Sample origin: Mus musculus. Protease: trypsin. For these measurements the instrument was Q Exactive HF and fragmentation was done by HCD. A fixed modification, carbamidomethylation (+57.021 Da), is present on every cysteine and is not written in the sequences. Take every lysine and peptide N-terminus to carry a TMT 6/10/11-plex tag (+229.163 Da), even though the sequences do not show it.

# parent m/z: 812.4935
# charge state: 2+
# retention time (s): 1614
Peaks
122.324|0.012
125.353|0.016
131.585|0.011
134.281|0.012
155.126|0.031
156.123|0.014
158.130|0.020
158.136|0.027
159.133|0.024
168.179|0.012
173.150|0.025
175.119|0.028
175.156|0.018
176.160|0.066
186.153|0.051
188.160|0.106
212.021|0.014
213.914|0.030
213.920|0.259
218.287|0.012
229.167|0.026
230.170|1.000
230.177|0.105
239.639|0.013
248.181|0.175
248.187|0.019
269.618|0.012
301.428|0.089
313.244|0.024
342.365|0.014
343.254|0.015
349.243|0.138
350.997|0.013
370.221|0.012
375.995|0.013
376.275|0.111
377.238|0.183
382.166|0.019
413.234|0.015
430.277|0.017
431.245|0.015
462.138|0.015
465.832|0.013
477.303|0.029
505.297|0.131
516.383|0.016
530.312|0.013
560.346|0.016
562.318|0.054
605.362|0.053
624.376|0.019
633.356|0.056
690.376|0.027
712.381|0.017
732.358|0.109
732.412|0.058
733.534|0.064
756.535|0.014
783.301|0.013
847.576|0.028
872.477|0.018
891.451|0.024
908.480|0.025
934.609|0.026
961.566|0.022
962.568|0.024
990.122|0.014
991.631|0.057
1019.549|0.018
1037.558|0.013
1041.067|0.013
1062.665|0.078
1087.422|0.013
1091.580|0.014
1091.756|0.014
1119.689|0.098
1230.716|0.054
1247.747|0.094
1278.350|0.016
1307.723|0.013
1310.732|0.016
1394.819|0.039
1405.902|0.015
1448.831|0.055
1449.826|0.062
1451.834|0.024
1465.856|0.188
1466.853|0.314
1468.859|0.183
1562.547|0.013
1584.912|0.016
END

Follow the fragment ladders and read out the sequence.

At charge 2+, a precursor m/z of 812.4935 gives a neutral mass of 1622.972 Da.

y ladder (C-terminus first), start = water + proton (19.018):
y1 376.275: +357.257 = K(+229.16)
y2 733.534: +357.259 = K(+229.16)
y3 847.576: +114.042 = N
y4 934.609: +87.033 = S
y5 991.631: +57.022 = G
y6 1062.665: +71.034 = A
y7 1119.689: +57.024 = G
y8 1247.747: +128.058 = Q
What is left from the last y ion to MH+: 376.23 = F with the terminal +229.16

Reading the b ions from the N-terminus, with a proton (1.007) as the start:
b1 377.238: +376.231 = F with the terminal +229.16
b2 505.297: +128.059 = Q
b3 562.318: +57.021 = G
b4 633.356: +71.038 = A
b5 690.376: +57.020 = G
b7 891.451: +201.075 = possibly N + S (order not shown)
Whole peptide (MH+, less water) minus the last b ion: 714.52 = a gap consistent with K(+229.16) + K(+229.16)

The peptide FQGAGSNKK is the match, with a theoretical mass of 1622.971 Da.

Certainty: 99%
Peaks accounted for: 230.17 (intact tag), 377.24 (b1), 349.24 (a1), 505.30 (b2), 376.28 (y1), 1119.69 (y7), 1247.75 (y8), 1062.67 (y6), 733.53 (y2), 991.63 (y5), 633.36 (b4), 562.32 (b3), 605.36 (a4), 477.30 (a2), 847.58 (y3), 690.38 (b5), 934.61 (y4), 891.45 (b7), 624.38 (y8^2), 560.35 (y7^2)